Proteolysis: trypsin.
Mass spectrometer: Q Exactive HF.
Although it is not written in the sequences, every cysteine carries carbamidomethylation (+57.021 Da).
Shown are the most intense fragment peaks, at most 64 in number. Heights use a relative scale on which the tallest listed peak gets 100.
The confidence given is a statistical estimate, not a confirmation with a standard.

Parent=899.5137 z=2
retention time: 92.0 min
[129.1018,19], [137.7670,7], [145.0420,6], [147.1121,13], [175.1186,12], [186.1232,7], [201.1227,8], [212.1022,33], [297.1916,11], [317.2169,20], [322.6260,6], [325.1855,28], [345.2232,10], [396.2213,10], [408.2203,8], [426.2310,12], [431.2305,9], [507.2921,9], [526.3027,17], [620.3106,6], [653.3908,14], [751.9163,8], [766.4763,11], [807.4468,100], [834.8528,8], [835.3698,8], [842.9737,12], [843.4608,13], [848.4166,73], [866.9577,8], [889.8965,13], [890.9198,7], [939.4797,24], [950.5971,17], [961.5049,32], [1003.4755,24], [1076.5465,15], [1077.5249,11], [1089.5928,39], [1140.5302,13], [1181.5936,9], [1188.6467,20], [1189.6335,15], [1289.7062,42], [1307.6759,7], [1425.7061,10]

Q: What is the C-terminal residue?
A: The residue is lysine (K).

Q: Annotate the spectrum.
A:
129.1018 → y1-H2O
147.1121 → y1
201.1227 → internal-TV
212.1022 → internal-PN
317.2169 → y3
325.1855 → internal-PNI
396.2213 → b4
426.2310 → internal-PNIT
653.3908 → internal-PNITVK
807.4468 → y15++
842.9737 → y16++
848.4166 → y8
950.5971 → b9
961.5049 → y9
1089.5928 → y10
1188.6467 → y11
1289.7062 → y12

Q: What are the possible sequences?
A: IAPNITVKIPMTSDGLK
Conf.: 99%